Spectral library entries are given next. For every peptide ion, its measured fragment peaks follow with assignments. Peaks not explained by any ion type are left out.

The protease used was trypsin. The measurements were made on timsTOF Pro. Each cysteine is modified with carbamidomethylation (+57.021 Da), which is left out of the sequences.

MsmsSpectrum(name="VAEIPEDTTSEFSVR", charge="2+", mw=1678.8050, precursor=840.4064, mz=[300.152, 342.128, 385.241, 413.236, 508.286, 724.358, 825.406, 926.454, 1041.478, 1170.520, 1171.533, 1249.564, 1267.574, 1380.660, 1679.812], height=[15, 1, 5, 9, 2, 4, 3, 4, 5, 2, 2, 4, 100, 12, 5], annotation=["b3+", "internal-PED", "a4+", "b4+", "y4+", "y6+", "y7+", "y8+", "y9+", "y10+", "y10+ 13C", "y11-H2O+", "y11+", "y12+", "precursor+"])
Chance of being right: 0.99

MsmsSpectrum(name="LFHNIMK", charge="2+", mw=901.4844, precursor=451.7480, mz=[260.140, 278.149, 365.190, 380.205, 391.232, 398.214, 399.177, 484.261, 494.246, 505.286, 512.256, 625.306, 625.347, 642.338, 789.408], height=[7, 15, 12, 20, 15, 67, 100, 33, 8, 8, 77, 17, 9, 37, 35], annotation=["y2-H2O+", "y2+", "internal-HNI", "b3-H2O+", "y3+", "b3+", "internal-FHN", "a4+", "b4-H2O+", "y4+", "b4+", "y5-NH3+", "b5+", "y5+", "y6+"])
Chance of being right: 0.95

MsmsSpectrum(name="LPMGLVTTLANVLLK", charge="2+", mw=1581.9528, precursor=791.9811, mz=[260.198, 286.121, 373.277, 399.204, 472.339, 484.293, 494.280, 498.272, 512.287, 583.360, 611.355, 612.376, 657.429, 712.395, 726.931, 770.510, 795.451, 813.447, 871.557, 972.603, 997.569, 1071.674, 1094.588, 1111.609, 1210.664, 1241.782, 1372.832, 1469.867, 1582.953], height=[1, 4, 4, 21, 2, 16, 2, 15, 10, 4, 11, 5, 12, 5, 2, 8, 2, 2, 10, 30, 2, 25, 2, 3, 3, 4, 3, 45, 100], annotation=["y2+", "internal-PMG", "y3+", "b4+", "y4+", "a5+", "b5-H2O+", "internal-PMGLV", "b5+", "a6+", "b6+", "y12-H2O++", "y6+", "b7+", "y14-NH3++", "y7+", "b8-H2O+", "b8+", "y8+", "y9+", "b10+", "y10+", "b11-NH3+", "b11+", "b12+", "y12+", "y13+", "y14+", "precursor+"])
Chance of being right: 0.99

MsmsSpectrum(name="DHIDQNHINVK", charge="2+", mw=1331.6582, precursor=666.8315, mz=[225.096, 235.086, 253.090, 360.216, 366.175, 430.686, 473.306, 535.240, 540.791, 544.248, 591.242, 593.776, 609.320, 657.833, 658.321, 707.374, 723.299, 724.411, 832.365, 835.436, 852.466, 860.359, 956.423, 967.485, 1080.567, 1087.486, 1332.657], height=[6, 3, 24, 4, 26, 4, 10, 4, 4, 9, 3, 5, 19, 12, 13, 5, 9, 13, 18, 3, 6, 24, 5, 22, 18, 7, 100], annotation=["a2+", "b2-H2O+", "b2+", "y3+", "b3+", "b7++", "y4+", "b9-H2O++", "y9++", "b9++", "b5-H2O+", "b10++", "y10++", "precursor-H2O++", "precursor-NH3++", "y6-NH3+", "b6+", "y6+", "a7+", "y7-NH3+", "y7+", "b7+", "b8-NH3+", "y8+", "y9+", "b9+", "precursor+"])
Chance of being right: 0.99

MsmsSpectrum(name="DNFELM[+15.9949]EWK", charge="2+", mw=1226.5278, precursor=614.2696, mz=[333.192, 377.144, 390.165, 462.233, 545.270, 609.268, 619.270, 658.354, 722.349, 787.392, 833.385, 851.392, 934.465], height=[100, 9, 24, 25, 34, 42, 9, 55, 96, 50, 14, 64, 39], annotation=["y2+", "b3+", "internal-ELM[+15.9949]", "y3+", "y4-CH4SO+", "y4+", "b5+", "y5-CH4SO+", "y5+", "y6-CH4SO+", "y6-H2O+", "y6+", "y7-CH4SO+"])
Chance of being right: 0.99

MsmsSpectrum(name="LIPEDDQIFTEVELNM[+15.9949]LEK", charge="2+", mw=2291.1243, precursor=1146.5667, mz=[585.215, 650.311, 763.393, 811.377, 874.430, 892.437, 924.460, 991.509, 1071.527, 1090.012, 1368.656, 2065.951, 2292.119], height=[2, 4, 1, 4, 1, 2, 7, 4, 3, 1, 3, 81, 100], annotation=["internal-PEDDQ", "y5+", "y6+", "b7+", "y7-H2O+", "y7+", "b8+", "y8+", "b9+", "y18++", "y11+", "y17+", "precursor+"])
Chance of being right: 0.99